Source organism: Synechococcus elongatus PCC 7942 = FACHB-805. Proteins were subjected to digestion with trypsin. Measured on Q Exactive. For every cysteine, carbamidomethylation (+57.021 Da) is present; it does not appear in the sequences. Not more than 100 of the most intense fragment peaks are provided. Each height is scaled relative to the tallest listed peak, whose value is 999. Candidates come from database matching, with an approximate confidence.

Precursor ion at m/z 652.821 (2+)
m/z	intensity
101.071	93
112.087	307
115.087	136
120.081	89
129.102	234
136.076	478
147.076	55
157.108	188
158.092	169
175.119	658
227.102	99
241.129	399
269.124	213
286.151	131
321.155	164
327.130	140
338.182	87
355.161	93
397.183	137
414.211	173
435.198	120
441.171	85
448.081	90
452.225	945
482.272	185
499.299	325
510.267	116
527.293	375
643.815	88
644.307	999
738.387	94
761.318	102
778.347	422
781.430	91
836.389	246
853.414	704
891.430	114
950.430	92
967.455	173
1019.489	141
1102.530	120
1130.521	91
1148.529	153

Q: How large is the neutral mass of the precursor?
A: First m/z − 1.00728, then × 2: 1303.627 Da.

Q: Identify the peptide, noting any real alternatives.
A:
* REQLPNDNYR [0.99]

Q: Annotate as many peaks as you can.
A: parent-NH3^2+ (644.31); y3 (452.23); b7 (853.41); y1 (175.12); imm(Y) (136.08); y6 (778.35); b4 (527.29); a4 (499.30); imm(R-NH3) (112.09); b7-NH3 (836.39); b2-NH3 (269.12); y1-H2O (157.11); b8 (967.46); b3 (414.21); y1-NH3 (158.09); y2-NH3 (321.16); y9 (1148.53); y8 (1019.49); internal-PND (327.13); b3-NH3 (397.18); b2 (286.15); y3-NH3 (435.20); a9 (1102.53); b4-NH3 (510.27); y7 (891.43); y6-NH3 (761.32); b6 (738.39); imm(Q) (101.07); b8-NH3 (950.43); b9 (1130.52); parent-H2O^2+ (643.82); y2 (338.18); internal-PNDN (441.17)

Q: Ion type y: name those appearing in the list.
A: y1, y2, y3, y6, y7, y8 and y9.

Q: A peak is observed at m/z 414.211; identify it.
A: Peak m/z 414.211 -> b3: the first 3 residues (REQ), charge 1+.